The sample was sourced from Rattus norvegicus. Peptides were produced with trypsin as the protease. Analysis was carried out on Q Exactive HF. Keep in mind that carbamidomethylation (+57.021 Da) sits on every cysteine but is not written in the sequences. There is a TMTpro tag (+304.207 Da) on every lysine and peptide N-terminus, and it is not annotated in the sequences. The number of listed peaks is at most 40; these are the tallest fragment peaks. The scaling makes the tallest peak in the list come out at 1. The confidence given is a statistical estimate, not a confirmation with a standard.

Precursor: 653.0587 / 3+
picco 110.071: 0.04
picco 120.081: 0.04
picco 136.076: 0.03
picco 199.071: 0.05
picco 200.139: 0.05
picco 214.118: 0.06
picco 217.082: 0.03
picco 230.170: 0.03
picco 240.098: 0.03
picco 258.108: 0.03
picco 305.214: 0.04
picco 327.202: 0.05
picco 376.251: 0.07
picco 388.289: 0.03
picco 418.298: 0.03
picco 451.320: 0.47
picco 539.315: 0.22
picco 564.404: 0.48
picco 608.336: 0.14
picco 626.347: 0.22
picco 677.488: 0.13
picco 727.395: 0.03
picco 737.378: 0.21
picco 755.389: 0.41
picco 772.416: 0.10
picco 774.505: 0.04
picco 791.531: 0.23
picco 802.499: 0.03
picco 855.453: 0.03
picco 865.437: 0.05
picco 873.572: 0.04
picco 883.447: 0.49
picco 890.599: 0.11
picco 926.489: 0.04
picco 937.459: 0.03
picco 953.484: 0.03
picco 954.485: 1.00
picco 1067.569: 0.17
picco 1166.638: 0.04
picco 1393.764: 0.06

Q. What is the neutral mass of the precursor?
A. Evaluating 3 × (m/z − 1.00728) gives 1956.154 Da.

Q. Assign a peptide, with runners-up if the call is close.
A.
1. AYSEQAIVNLLK [almost certain]

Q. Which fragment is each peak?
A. 136.076 -> Y immonium, 199.071 -> internal SE-H2O, 214.118 -> internal VN, 217.082 -> internal SE, 240.098 -> internal EQ-H2O, 258.108 -> internal EQ, 305.214 -> intact tag, 327.202 -> internal IVN, 376.251 -> b1, 451.320 -> y1, 539.315 -> b2, 564.404 -> y2, 608.336 -> b3-H2O, 626.347 -> b3, 677.488 -> y3, 727.395 -> a4, 737.378 -> b4-H2O, 755.389 -> b4, 774.505 -> y4-NH3, 791.531 -> y4, 855.453 -> a5, 865.437 -> b5-H2O, 873.572 -> y5-NH3, 883.447 -> b5, 890.599 -> y5, 926.489 -> a6, 937.459 -> b6-NH3, 954.485 -> b6, 1067.569 -> b7, 1166.638 -> b8, 1393.764 -> b10

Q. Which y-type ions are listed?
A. y1, y2, y3, y4 and y5.

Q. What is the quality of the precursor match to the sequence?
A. Expected m/z 653.0586; deviation +0.1 ppm.